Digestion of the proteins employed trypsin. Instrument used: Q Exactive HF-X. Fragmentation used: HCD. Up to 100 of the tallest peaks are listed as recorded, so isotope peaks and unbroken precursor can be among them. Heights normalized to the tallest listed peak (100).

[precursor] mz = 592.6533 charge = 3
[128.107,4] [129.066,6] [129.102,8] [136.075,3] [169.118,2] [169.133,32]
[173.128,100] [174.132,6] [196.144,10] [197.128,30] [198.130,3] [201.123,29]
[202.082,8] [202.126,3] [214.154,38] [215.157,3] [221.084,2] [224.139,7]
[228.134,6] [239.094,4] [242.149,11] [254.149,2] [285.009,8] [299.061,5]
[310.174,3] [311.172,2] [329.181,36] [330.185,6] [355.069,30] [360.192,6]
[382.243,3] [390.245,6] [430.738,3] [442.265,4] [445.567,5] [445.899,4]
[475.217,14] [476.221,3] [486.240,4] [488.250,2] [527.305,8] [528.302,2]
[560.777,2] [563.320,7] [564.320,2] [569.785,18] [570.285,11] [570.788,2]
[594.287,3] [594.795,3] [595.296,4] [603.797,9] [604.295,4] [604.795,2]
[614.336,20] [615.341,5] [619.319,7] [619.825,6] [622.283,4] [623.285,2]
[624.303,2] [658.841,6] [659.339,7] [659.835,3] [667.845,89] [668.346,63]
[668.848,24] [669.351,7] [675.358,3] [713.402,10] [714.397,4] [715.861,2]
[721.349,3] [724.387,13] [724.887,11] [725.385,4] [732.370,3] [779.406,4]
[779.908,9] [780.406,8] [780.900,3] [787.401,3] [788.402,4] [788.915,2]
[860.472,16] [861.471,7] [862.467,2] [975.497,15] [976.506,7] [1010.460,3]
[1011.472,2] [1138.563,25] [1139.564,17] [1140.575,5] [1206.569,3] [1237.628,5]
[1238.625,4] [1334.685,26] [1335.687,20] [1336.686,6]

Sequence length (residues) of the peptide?
Length: 15 residues.

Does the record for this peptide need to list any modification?
Nope.

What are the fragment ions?
m/z 390.25: y3 +SRK
m/z 527.31: y4 +H
m/z 614.34: y5 +S
m/z 713.40: y6 +V
m/z 860.47: y7 +F
m/z 430.74: y7++
m/z 975.50: y8 +D
m/z 488.25: y8++
m/z 1138.56: y9 +Y
m/z 569.79: y9++
m/z 1237.63: y10 +V
m/z 619.32: y10++
m/z 1334.69: y11 +P
m/z 667.85: y11++
m/z 724.39: y12++ +I
m/z 201.12: b2 +TV
m/z 329.18: b3 +Q
m/z 442.27: b4 +I
m/z 129.10: y1-H2O
m/z 560.78: y9-H2O++
m/z 658.84: y11-H2O++
m/z 659.34: y11-NH3++
m/z 779.41: y13-H2O++
m/z 779.91: y13-NH3++
m/z 311.17: b3-H2O
m/z 173.13: a2
m/z 169.13: PV-CO internal
m/z 197.13: PV internal
m/z 214.15: QI-CO internal
m/z 228.13: VQ internal
m/z 242.15: QI internal
m/z 360.19: PVY internal
m/z 475.22: PVYD internal
m/z 622.28: PVYDF internal
m/z 136.08: imm. Y
m/z 174.13: a2 isotope
m/z 198.13: PV internal isotope
m/z 202.13: b2 isotope
m/z 215.16: QI-CO internal isotope
m/z 330.19: b3 isotope
m/z 476.22: PVYD internal isotope
m/z 570.29: y9++ isotope
m/z 570.79: y9++ 2nd isotope
m/z 615.34: y5 isotope
m/z 619.83: y10++ isotope
m/z 623.29: PVYDF internal isotope
m/z 659.84: y11-NH3++ isotope
m/z 668.35: y11++ isotope
m/z 668.85: y11++ 2nd isotope
m/z 669.35: y11++ 3rd isotope
m/z 724.89: y12++ isotope
m/z 725.39: y12++ 2nd isotope
m/z 780.41: y13-NH3++ isotope
m/z 861.47: y7 isotope
m/z 976.51: y8 isotope
m/z 1139.56: y9 isotope
m/z 1140.58: y9 2nd isotope
m/z 1238.63: y10 isotope
m/z 1335.69: y11 isotope
m/z 1336.69: y11 2nd isotope

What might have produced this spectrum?
TVQIPVYDFVSHSRK (99%)

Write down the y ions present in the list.
y3, y4, y5, y6, y7, y8, y9, y10, y11 and y12.

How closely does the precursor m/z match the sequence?
A theoretical m/z of 592.6528 puts the error at +0.8 ppm.

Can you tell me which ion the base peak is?
At m/z 173.128: a2, corresponding to the first 2 residues (TV), charge 1+, minus CO.

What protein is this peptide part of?
Uridine-cytidine kinase 2 (Uck2, Q99PM9), residues 106 to 120.